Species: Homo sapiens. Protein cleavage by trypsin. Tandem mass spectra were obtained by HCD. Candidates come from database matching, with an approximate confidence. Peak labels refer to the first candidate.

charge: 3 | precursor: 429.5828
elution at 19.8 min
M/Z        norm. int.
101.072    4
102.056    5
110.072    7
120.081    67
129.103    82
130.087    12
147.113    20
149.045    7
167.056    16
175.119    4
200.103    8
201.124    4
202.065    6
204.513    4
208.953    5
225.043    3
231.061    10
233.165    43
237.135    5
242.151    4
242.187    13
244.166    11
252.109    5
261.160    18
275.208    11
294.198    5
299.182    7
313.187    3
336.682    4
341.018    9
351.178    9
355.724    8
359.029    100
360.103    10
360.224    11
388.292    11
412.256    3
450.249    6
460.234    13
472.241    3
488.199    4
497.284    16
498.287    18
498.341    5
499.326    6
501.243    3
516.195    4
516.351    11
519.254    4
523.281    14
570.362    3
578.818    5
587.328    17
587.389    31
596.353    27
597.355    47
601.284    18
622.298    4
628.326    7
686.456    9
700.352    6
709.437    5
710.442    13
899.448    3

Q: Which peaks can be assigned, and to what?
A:
m/z 147.113: y1 +K
m/z 275.208: y2 +K
m/z 388.292: y3 +L
m/z 516.351: y4 +Q
m/z 587.389: y5 +A
m/z 294.198: y5^2
m/z 686.456: y6 +V
m/z 523.281: y9^2 +DDE
m/z 587.328: y10^2 +K
m/z 242.187: b2 +LK
m/z 472.241: b4 +DD
m/z 601.284: b5 +E
m/z 700.352: b6 +V
m/z 899.448: b8 +AQ
m/z 129.103: y1-H2O
m/z 130.087: y1-NH3
m/z 498.341: y4-H2O
m/z 499.326: y4-NH3
m/z 570.362: y5-NH3
m/z 578.818: y10-NH3^2
m/z 313.187: AQL internal
m/z 360.103: DDE internal
m/z 412.256: VAQL internal
m/z 488.199: KDDE internal
m/z 101.072: immonium Q
m/z 102.056: immonium E

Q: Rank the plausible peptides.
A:
* LKDDEVAQLKK [99%]
Probably mixed in: FLVHNVK (2+), giving b2 261.160, y3 360.224, b4 497.284, y5 596.353, y6 709.437